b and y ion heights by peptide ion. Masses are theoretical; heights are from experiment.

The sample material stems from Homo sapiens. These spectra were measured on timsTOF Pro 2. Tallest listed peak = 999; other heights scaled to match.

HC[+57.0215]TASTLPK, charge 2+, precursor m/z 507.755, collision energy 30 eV
> 244.166 999 [y2]
> 298.097 921 [b2]
> 357.250 266 [y3]
> 399.145 433 [b3]
> 470.182 843 [b4]
> 557.214 111 [b5]
> 616.366 555 [y6]
> 658.261 611 [b6]
> 717.414 333 [y7]
> 771.345 122 [b7]
> 877.445 355 [y8]

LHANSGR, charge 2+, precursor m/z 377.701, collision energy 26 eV
> 251.150 999 [b2]
> 319.172 448 [y3]
> 322.187 207 [b3]
> 504.252 207 [y5]
> 641.311 190 [y6]

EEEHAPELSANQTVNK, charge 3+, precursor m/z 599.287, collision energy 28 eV
> 352.190 728 [y6++]
> 360.224 617 [y3]
> 431.225 407 [y8++]
> 461.272 395 [y4]
> 468.209 999 [b8++]
> 487.767 938 [y9++]
> 511.725 432 [b9++]
> 589.330 123 [y5]
> 596.231 654 [b5]
> 604.265 691 [b11++]
> 636.333 728 [y12++]
> 703.373 777 [y6]
> 774.410 691 [y7]
> 822.326 136 [b7]
> 861.442 839 [y8]
> 935.411 493 [b8]
> 974.527 148 [y9]

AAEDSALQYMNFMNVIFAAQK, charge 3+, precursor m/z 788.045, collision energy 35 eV
> 346.208 692 [y3]
> 417.246 307 [y4]
> 445.758 999 [y8++]
> 474.183 522 [b5]
> 564.314 738 [y5]
> 584.813 753 [y10++]
> 677.398 215 [y6]
> 786.363 369 [b8]
> 890.509 369 [y8]
> 949.426 353 [b9]

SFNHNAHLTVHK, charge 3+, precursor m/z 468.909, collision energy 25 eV
> 235.108 587 [b2]
> 284.172 380 [y2]
> 404.678 936 [b7++]
> 460.259 999 [y8++]
> 461.220 761 [b8++]
> 484.288 602 [y4]
> 486.210 333 [b4]
> 511.744 619 [b9++]
> 528.789 333 [y9++]
> 561.278 396 [b10++]
> 585.810 539 [y10++]
> 597.372 619 [y5]
> 671.290 365 [b6]
> 734.431 206 [y6]
> 808.349 333 [b7]
> 919.511 190 [y8]
> 1022.480 365 [b9]

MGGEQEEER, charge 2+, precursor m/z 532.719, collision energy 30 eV
> 246.091 88 [b3]
> 304.162 258 [y2]
> 375.133 130 [b4]
> 433.204 381 [y3]
> 503.192 30 [b5]
> 562.247 650 [y4]
> 632.234 38 [b6]
> 690.305 899 [y5]
> 761.277 46 [b7]
> 819.348 141 [y6]
> 876.369 499 [y7]
> 933.391 999 [y8]

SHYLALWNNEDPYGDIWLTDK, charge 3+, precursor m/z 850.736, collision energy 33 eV
> 262.140 238 [y2]
> 363.187 166 [y3]
> 388.162 220 [b3]
> 476.271 250 [y4]
> 493.248 190 [b8++]
> 501.246 143 [b4]
> 550.270 339 [b9++]
> 572.283 285 [b5]
> 604.303 999 [y10++]
> 614.791 619 [b10++]
> 661.817 327 [y11++]
> 662.351 482 [y5]
> 672.304 476 [b11++]
> 685.367 452 [b6]
> 720.831 291 [b12++]
> 726.338 65 [y12++]
> 775.435 155 [y6]
> 802.362 238 [b13++]
> 830.873 155 [b14++]
> 840.381 285 [y14++]
> 871.446 297 [b7]
> 888.387 280 [b15++]
> 890.462 351 [y7]
> 933.421 137 [y15++]
> 944.929 190 [b16++]
> 947.483 315 [y8]
> 985.489 131 [b8]
> 989.963 65 [y16++]
> 1025.481 244 [y17++]
> 1037.968 161 [b17++]
> 1099.532 149 [b9]
> 1110.547 161 [y9]
> 1202.548 202 [b20++]
> 1207.599 149 [y10]
> 1228.575 125 [b10]
> 1343.601 65 [b11]

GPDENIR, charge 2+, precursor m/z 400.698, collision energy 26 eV
> 270.108 286 [b3]
> 288.203 545 [y2]
> 399.151 70 [b4]
> 402.246 601 [y3]
> 513.194 77 [b5]
> 531.289 999 [y4]
> 646.315 671 [y5]